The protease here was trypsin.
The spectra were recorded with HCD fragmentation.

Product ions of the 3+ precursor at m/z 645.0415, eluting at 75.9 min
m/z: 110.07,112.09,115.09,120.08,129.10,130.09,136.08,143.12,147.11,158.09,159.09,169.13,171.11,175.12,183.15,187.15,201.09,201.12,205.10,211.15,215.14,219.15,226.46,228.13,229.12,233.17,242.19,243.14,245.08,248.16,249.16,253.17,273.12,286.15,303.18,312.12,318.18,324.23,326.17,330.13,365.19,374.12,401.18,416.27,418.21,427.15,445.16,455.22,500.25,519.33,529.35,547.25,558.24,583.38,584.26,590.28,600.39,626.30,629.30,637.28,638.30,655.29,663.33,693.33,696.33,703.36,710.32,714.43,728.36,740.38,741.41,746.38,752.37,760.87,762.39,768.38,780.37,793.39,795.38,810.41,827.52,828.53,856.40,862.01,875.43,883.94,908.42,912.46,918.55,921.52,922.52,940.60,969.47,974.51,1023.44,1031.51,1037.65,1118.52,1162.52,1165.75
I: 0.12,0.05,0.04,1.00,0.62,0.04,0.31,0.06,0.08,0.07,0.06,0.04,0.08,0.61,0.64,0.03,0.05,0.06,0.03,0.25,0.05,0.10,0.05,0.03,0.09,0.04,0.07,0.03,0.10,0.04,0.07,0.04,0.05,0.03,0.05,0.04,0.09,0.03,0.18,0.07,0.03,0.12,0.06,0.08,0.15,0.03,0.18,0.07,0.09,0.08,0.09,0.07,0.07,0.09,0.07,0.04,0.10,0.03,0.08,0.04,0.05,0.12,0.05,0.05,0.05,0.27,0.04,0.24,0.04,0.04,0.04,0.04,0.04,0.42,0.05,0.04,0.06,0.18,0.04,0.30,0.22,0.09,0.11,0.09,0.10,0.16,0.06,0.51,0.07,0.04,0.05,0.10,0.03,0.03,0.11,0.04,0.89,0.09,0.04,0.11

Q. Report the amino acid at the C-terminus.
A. Residue: arginine (R).

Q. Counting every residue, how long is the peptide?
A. A total of 17 residues.

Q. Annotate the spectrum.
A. 175.12 y1, 303.18 y2, 416.27 y3, 529.35 y4, 600.39 y5, 714.43 y6, 827.52 y7, 940.60 y8, 1037.65 y9, 519.33 y9 2+, 1165.75 y10, 583.38 y10 2+, 211.15 b2, 326.17 b3, 455.22 b4, 584.26 b5, 655.29 b6, 768.38 b7, 158.09 y1-NH3, 286.15 y2-NH3, 637.28 b6-H2O, 183.15 a2, 312.12 int(EEA-H2O), 324.23 int(PLL), 330.13 int(EEA), 374.12 int(DEE), 445.16 int(DEEA), 112.09 imm(R-NH3)

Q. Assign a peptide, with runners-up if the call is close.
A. PLDEEALKPLLNALLQR (prob. 99%)

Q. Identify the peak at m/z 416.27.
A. m/z 416.27 represents y3, namely the last 3 residues (LQR), charge 1+.

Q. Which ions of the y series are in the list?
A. y1, y2, y3, y4, y5, y6, y7, y8, y9 and y10.

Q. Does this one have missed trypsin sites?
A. Zero missed sites.